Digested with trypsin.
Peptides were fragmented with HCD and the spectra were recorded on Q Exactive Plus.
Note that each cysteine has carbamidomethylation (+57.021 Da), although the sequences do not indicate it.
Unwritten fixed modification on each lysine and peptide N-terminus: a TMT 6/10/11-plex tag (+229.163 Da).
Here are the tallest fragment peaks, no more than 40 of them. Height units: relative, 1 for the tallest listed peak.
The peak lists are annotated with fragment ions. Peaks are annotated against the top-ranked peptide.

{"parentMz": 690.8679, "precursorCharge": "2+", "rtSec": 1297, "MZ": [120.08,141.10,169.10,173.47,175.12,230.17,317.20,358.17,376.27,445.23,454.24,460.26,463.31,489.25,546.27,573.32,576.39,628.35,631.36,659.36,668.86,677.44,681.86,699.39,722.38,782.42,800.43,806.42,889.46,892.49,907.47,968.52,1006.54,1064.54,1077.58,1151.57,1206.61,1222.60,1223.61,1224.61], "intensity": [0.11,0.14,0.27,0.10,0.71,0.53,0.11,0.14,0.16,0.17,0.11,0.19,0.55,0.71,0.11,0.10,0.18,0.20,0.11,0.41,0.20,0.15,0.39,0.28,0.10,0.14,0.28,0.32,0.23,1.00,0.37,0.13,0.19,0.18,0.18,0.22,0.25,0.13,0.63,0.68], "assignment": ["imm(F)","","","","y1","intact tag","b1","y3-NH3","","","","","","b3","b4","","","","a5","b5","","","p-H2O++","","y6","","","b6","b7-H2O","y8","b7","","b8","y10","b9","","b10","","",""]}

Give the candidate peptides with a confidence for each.
SGDGLFTVAER - near certain

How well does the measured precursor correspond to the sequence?
m/z calculated: 690.8697. Resulting error: -2.6 ppm.

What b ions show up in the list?
b1, b3, b4, b5, b6, b7, b8, b9 and b10.